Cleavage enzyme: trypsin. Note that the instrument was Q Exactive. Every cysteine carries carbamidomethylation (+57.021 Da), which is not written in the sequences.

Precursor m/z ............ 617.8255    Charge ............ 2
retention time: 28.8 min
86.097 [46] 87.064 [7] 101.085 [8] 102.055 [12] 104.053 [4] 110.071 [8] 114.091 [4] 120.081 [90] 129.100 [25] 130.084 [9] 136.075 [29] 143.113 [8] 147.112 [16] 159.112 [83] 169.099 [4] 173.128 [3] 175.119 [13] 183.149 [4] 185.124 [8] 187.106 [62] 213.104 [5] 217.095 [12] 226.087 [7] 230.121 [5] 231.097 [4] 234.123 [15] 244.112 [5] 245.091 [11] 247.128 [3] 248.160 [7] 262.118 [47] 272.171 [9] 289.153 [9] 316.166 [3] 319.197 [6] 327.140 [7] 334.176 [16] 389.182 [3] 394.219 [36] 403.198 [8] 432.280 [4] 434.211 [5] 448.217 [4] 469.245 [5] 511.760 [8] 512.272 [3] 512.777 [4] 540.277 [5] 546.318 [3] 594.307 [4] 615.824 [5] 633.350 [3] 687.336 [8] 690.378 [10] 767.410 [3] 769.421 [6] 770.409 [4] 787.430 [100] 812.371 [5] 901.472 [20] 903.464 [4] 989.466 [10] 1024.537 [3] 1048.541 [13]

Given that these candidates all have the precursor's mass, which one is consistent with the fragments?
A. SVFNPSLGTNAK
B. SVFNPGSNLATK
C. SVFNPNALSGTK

SVFNPGSNLATK, option B.

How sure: 99%
Peaks accounted for: {"86.097": "Imm-L/I", "120.081": "Imm-F", "129.100": "y(1)-H2O", "130.084": "y(1)-NH3", "147.112": "y(1)", "159.112": "a(2)", "169.099": "b(2)-H2O", "187.106": "b(2)", "234.123": "internal FN-CO", "248.160": "y(2)", "262.118": "internal FN", "316.166": "b(3)-H2O", "319.197": "y(3)", "334.176": "b(3)", "394.219": "y(8)^2", "432.280": "y(4)", "448.217": "b(4)", "540.277": "internal PGSNLA", "546.318": "y(5)", "633.350": "y(6)", "690.378": "y(7)", "769.421": "y(8)-H2O", "770.409": "y(8)-NH3", "787.430": "y(8)", "901.472": "y(9)", "1048.541": "y(10)"}